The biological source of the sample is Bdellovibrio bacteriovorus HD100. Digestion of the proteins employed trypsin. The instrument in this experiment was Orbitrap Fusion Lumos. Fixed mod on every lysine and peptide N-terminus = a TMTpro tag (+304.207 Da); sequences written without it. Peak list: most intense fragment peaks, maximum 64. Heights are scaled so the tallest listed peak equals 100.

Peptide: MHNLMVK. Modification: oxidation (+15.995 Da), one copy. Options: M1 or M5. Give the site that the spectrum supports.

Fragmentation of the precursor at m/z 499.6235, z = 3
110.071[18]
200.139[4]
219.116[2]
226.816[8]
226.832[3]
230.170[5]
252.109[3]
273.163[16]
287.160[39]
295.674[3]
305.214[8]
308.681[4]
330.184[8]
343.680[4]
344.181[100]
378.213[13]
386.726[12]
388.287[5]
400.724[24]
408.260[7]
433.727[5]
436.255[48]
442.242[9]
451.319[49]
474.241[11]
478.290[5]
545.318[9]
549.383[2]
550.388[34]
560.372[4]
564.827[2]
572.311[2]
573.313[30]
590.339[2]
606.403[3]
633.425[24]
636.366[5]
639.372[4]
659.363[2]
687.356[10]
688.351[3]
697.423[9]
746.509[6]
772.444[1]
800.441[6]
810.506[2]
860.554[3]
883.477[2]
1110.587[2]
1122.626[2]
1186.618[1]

Supporting ion data: b2^2 at 287.160, b3^2 at 344.181 and b1 at 436.255. Fit: M5, not M1. Answer: M5 (MHNLM(ox)VK).

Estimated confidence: secure, 99%
Fragment assignments: 344.181 b3^2, 451.319 y1, 436.255 b1, 287.160 b2^2, 550.388 y2, 573.313 b2, 633.425 y3-CH4SO, 400.724 b4^2, 110.071 imm(H), 474.241 b5^2, 687.356 b3, 697.423 y3, 545.318 a2, 305.214 tag ion, 408.260 a1, 746.509 y4-CH4SO, 800.441 b4, 478.290 precursor-CH4SO^3, 252.109 internal HN, 860.554 y5-CH4SO, 659.363 a3, 810.506 y4, 883.477 b5-CH4SO, 772.444 a4